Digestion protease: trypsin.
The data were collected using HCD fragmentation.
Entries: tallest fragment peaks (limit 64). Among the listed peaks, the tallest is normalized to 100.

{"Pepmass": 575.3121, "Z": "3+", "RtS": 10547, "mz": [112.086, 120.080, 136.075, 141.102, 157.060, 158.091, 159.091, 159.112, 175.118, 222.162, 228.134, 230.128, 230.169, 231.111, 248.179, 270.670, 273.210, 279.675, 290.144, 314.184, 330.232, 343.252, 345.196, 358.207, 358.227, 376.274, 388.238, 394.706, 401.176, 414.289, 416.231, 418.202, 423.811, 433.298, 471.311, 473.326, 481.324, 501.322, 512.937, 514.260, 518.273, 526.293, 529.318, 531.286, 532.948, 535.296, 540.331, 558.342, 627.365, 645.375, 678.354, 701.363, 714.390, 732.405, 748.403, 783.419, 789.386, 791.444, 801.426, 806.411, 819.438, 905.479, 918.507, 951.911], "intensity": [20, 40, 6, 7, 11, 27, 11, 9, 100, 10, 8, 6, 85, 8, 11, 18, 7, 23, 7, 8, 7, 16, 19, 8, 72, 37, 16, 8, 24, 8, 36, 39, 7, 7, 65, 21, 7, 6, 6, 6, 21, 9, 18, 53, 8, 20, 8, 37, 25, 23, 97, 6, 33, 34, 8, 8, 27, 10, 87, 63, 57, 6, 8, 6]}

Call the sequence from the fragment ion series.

Precursor neutral mass is 1722.914 Da (m/z 575.3121, charge state 3+).

y series from the C-terminal end, starting value H2O + H+ (19.018):
y1 175.118: +156.100 = R
y2 290.144: +115.026 = D
y3 418.202: +128.058 = Q
y4 531.286: +113.084 = L/I
y5 678.354: +147.068 = F
y6 806.411: +128.057 = Q
y7 905.479: +99.068 = V
Delta (MH+ - last y): 818.44 = an unassigned stretch

b series, N-terminal residue first, counted from a proton (1.007):
b1 358.227: +357.220 = Q with the terminal +229.16
b2 471.311: +113.084 = L/I
b3 558.342: +87.031 = S
b4 645.375: +87.033 = S
b5 732.405: +87.030 = S
b6 819.438: +87.033 = S
b7 918.507: +99.069 = V

Peptide matched to the spectrum: (+229.16)-QISSSSVQFLQDR, computed mass 1722.910 Da. The mass differences alone cannot distinguish L from I.

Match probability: 0.99
Interpreted peaks:
ion	m/z
R-17 immonium	112.086
F immonium	120.080
y1-17	158.091
y1	175.118
VQ internal	228.134
tag ion	230.169
y2	290.144
a1	330.232
b1	358.227
y6-18^2	394.706
y3-17	401.176
y3	418.202
b2	471.311
y4-17	514.260
y4	531.286
b3-18	540.331
b3	558.342
b4-18	627.365
b4	645.375
y5	678.354
b5-18	714.390
b5	732.405
y6-17	789.386
a6	791.444
b6-18	801.426
y6	806.411
b6	819.438
y7	905.479
b7	918.507